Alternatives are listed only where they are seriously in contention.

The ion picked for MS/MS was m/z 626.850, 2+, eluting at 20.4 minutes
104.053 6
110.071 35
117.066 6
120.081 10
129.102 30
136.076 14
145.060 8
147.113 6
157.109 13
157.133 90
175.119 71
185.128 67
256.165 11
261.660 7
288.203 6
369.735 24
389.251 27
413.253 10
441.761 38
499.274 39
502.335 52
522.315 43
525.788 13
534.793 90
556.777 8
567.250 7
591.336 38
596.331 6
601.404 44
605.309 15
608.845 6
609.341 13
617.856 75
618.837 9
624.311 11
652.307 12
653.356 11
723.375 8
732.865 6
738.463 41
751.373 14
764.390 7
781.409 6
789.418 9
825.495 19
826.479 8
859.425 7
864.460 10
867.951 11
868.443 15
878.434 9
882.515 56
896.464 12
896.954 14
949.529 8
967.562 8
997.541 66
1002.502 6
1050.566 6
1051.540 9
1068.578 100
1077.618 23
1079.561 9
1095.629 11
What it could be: {"ALADGSHVITIR": "90%"}
Chemical formula: C54H93N17O17
Monoisotopic mass: 1251.6935 Da
Explained intensity: 70%
Backbone bonds with an ion: 11 of 11
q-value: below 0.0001
Protein: Alpha-2-macroglobulin domain protein (Amuc_1565, B2ULJ9)
Taxon: Akkermansia muciniphila
Observed mass: 1251.685 Da
Order taken from the database: none
Peak assignments:
  110.071 imm H
  117.066 GS-CO internal
  145.060 GS internal
  157.109 y(1)-H2O+
  157.133 a(2)+
  175.119 y(1)+
  185.128 b(2)+
  256.165 b(3)+
  288.203 y(2)+
  369.735 y(6)++
  389.251 y(3)+
  413.253 y(7)++
  441.761 y(8)++
  499.274 y(9)++
  502.335 y(4)+
  525.788 y(10)-H2O++
  534.793 y(10)++
  591.336 y(11)++
  601.404 y(5)+
  624.311 a(7)+
  652.307 b(7)+
  723.375 a(8)+
  738.463 y(6)+
  751.373 b(8)+
  825.495 y(7)+
  864.460 b(9)+
  882.515 y(8)+
  997.541 y(9)+
  1050.566 y(10)-H2O+
  1068.578 y(10)+

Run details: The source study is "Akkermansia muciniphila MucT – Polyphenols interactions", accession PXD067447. The sample analysed here came from Akkermansia muciniphila ATCC BAA-835. The sample: strain: MucT (ATCC BAA-835); material: cells; medium: basal medium; treatment: vehicle control; time: 21 h. The proteins were cleaved with trypsin. The peptide ions were fragmented by HCD; the mass spectrometer was Orbitrap Exploris 480.